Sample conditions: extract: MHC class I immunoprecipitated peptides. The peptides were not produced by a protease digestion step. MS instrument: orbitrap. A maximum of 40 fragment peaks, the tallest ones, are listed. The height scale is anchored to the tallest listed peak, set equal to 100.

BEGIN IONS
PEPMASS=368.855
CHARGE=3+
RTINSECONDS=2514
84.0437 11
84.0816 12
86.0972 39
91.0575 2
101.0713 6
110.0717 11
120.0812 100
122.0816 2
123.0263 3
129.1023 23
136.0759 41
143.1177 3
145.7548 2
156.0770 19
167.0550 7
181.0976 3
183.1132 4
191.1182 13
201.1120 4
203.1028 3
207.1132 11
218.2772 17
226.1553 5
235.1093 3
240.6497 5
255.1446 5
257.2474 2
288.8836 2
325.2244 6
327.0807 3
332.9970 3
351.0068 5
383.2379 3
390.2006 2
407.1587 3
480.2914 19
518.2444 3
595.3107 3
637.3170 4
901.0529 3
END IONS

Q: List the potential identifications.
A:
1. FAYQDPKVH (99%)

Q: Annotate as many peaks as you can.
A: 84.04 Imm-Q-NH3, 84.08 Imm-K-NH3, 101.07 Imm-Q, 110.07 Imm-H, 120.08 Imm-F, 136.08 Imm-Y, 156.08 y1, 191.12 a2, 207.11 int(AY-CO), 226.16 int(PK), 235.11 int(AY), 240.65 y4++, 255.14 y2, 325.22 int(PKV), 383.24 y3, 480.29 y4, 595.31 y5